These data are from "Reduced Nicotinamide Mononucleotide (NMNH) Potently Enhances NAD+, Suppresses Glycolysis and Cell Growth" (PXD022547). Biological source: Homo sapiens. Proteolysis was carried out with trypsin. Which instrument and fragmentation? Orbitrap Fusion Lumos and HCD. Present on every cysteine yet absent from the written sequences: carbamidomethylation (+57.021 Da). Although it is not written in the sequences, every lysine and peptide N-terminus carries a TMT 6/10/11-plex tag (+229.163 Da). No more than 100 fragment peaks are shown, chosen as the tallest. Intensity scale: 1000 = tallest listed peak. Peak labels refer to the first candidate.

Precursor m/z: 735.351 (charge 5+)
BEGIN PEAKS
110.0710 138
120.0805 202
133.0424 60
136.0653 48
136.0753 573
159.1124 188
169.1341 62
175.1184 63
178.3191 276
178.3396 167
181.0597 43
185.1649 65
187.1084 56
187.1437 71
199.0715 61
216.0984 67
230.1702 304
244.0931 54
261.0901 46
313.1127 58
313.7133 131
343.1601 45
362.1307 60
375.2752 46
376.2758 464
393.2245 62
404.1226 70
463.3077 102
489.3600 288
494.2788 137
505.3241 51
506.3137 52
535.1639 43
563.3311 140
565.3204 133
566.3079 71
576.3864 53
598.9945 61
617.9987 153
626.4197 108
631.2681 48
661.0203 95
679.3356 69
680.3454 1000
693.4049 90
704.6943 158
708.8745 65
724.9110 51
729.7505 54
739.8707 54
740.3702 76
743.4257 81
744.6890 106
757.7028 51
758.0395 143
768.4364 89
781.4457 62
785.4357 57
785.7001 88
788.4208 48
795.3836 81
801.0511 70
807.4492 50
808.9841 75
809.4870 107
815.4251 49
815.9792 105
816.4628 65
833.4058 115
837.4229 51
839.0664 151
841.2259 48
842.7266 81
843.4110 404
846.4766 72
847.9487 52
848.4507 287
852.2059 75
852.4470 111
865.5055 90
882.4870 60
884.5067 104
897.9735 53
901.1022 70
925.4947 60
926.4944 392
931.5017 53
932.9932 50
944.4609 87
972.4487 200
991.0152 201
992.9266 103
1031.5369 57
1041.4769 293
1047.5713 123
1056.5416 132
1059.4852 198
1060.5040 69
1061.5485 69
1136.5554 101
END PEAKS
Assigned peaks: 376.28 y1 +K, 489.36 y2 +L, 626.42 y3 +H, 313.71 y3 2+, 884.51 y5 +EE, 1047.57 y6 +Y, 768.44 y8 2+ +KM, 848.45 y9 2+ +C, 598.99 y10 3+ +V, 926.49 y11 2+ +G, 618.00 y11 3+, 991.02 y12 2+ +E, 661.02 y12 3+, 1056.54 y13 2+ +M, 704.69 y13 3+, 1136.56 y14 2+ +C, 758.04 y14 3+, 801.05 y15 3+ +E, 839.07 y16 3+ +N, 901.10 y18 3+ +SV, 1060.50 y22 3+, 494.28 b2 +TY, 565.32 b3 +A, 680.35 b4 +D, 843.41 b5 +Y, 972.45 b6 +E, 1059.49 b7 +S, 1041.48 b7-H2O, 944.46 a6, 159.11 SV-CO internal, 187.11 SV internal, 216.10 NE-CO internal, 244.09 NE internal, 261.09 ME internal, 343.16 VNE internal, 404.12 NEC internal, 535.16 NECM internal, 110.07 imm H, 133.04 imm C(cam), 136.08 imm Y, 230.17 intact tag
Best match: TYADYESVNECMEGVCKMYEEHLK
Match confidence: very strong
Monoisotopic mass: 3671.7225 Da
Share of listed intensity explained: 63%
Backbone bonds with an ion: 20 of 23
Measured neutral mass: 3671.719 Da
Stretches of unproven order: T1-Y2, K17-M18